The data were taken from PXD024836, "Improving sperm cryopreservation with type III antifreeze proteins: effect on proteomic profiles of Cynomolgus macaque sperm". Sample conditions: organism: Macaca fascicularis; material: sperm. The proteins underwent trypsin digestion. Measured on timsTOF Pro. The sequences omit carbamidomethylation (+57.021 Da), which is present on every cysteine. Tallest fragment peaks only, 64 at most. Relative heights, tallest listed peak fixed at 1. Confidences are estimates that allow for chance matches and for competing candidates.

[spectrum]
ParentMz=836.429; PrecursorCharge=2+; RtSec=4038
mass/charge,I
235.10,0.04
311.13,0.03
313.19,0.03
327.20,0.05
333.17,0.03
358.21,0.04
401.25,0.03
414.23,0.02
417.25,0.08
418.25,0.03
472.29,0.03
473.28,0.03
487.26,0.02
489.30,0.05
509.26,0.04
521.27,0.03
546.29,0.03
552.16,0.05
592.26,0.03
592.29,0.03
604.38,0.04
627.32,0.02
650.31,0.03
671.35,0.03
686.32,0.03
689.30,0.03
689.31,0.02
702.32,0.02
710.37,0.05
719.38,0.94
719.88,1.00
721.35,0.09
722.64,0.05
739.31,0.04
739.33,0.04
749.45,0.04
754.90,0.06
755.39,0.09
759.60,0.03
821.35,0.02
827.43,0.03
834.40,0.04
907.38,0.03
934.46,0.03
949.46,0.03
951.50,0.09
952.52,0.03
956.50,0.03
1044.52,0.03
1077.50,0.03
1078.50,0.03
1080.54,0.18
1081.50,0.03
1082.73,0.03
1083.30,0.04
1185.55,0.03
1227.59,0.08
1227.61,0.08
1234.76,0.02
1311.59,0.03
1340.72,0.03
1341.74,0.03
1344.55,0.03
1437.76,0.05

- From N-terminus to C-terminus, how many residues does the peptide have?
  14 residues long.

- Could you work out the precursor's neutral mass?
  It is 1670.843 Da, since (m/z − 1.00728) × 2 gives that value.

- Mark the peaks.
  235.10 b2, 358.21 internal PIF, 472.29 y4-NH3, 489.30 y4, 710.37 y12-H2O^2, 719.38 y12^2, 719.88 y12^2 iso1, 721.35 b6, 749.45 y6, 754.90 y13^2, 755.39 y13^2 iso1, 827.43 p-H2O^2, 934.46 y8-NH3, 951.50 y8, 1080.54 y9, 1227.61 y10, 1311.59 b11, 1340.72 y11, 1437.76 y12

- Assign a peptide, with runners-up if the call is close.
  YAPIFESDFIQITK
Assignment confidence: 0.99